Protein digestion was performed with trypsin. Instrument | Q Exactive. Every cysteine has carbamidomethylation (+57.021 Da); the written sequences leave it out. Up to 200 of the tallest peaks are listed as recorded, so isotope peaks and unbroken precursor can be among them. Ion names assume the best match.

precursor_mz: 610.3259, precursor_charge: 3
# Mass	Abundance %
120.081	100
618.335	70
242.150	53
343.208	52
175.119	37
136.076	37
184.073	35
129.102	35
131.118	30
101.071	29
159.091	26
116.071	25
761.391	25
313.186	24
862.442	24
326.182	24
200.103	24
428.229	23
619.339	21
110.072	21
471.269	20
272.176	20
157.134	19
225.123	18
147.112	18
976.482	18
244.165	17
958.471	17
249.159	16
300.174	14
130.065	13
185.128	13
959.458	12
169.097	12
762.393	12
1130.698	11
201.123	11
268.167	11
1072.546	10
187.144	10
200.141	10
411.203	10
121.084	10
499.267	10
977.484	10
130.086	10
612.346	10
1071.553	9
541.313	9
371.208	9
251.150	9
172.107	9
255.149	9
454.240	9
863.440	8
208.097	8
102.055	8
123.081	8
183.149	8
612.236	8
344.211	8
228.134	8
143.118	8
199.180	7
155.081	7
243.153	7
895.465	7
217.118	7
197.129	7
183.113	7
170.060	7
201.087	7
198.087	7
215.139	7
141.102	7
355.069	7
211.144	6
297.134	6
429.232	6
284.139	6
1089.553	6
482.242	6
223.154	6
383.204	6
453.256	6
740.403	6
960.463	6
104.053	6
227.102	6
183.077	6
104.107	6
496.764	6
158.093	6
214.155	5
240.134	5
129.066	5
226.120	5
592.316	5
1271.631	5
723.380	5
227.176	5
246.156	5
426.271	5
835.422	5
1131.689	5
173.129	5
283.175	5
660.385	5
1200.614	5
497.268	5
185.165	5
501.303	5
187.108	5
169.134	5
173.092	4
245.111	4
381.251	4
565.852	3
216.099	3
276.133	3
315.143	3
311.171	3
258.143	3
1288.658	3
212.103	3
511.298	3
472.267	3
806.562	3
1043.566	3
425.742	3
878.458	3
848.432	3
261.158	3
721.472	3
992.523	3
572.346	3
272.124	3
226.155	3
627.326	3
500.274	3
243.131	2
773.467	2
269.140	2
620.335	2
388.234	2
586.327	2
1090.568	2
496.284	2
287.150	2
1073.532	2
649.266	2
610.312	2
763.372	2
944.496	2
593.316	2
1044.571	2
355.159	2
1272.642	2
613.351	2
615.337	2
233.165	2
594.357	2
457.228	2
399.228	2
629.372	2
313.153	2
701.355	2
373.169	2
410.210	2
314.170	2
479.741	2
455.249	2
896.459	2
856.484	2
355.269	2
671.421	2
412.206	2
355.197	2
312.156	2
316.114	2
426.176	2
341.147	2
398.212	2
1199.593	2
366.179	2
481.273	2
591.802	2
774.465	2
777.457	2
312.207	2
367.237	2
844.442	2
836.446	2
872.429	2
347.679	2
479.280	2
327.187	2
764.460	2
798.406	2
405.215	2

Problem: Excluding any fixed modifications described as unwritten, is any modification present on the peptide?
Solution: Yes. The peptide carries the following: methylation on E10.

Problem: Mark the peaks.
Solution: 175.119 (y1) | 246.156 (y2) | 343.208 (y3) | 172.107 (y3++) | 471.269 (y4) | 618.335 (y5) | 761.391 (y6) | 862.442 (y7) | 976.482 (y8) | 1288.658 (y11) | 242.150 (b2) | 428.229 (b3) | 541.313 (b4) | 612.346 (b5) | 740.403 (b6) | 158.093 (y1-NH3) | 326.182 (y3-NH3) | 453.256 (y4-H2O) | 454.240 (y4-NH3) | 958.471 (y8-H2O) | 959.458 (y8-NH3) | 479.741 (y8-H2O++) | 1071.553 (y9-H2O) | 1072.546 (y9-NH3) | 1271.631 (y11-NH3) | 225.123 (b2-NH3) | 411.203 (b3-NH3) | 723.380 (b6-NH3) | 214.155 (a2) | 141.102 (internal PA-CO) | 157.134 (internal LA-CO) | 169.097 (internal PA) | 185.128 (internal LA) | 198.087 (internal NT-H2O) | 200.103 (internal AQ) | 200.141 (internal LN-CO) | 216.099 (internal NT) | 217.118 (internal TE(+14.02)-CO) | 226.120 (internal QP) | 227.102 (internal TE(+14.02)-H2O) | 228.134 (internal LN) | 245.111 (internal TE(+14.02)) | 276.133 (internal FQ) | 287.150 (internal QW-CO) | 313.186 (internal LAQ) | 315.143 (internal QW) | 371.208 (internal WLA) | 426.271 (internal LAQL) | 499.267 (internal QWLA) | 101.071 (Q immonium) | 120.081 (F immonium) | 159.091 (W immonium) | 121.084 (F immonium M+1) | 243.153 (b2 M+1) | 327.187 (y3-NH3 M+1) | 344.211 (y3 M+1) | 412.206 (b3-NH3 M+1) | 429.232 (b3 M+1) | 500.274 (internal QWLA M+1) | 613.351 (b5 M+1) | 619.339 (y5 M+1) | 762.393 (y6 M+1) | 863.440 (y7 M+1) | 960.463 (y8-NH3 M+1) | 977.484 (y8 M+1) | 1272.642 (y11-NH3 M+1)

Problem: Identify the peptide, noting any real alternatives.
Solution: IQWLAQLNTE(+14.02)FQPAR, probable, 90%

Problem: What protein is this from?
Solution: Pyruvate kinase (ace-8, Q7RVA8), residues 15 to 29.

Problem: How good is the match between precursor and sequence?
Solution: The error is -4.0 ppm relative to the theoretical m/z of 610.3283.

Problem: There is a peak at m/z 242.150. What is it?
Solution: At m/z 242.150 the ion is b2, which denotes the first 2 residues (IQ), charge 1+.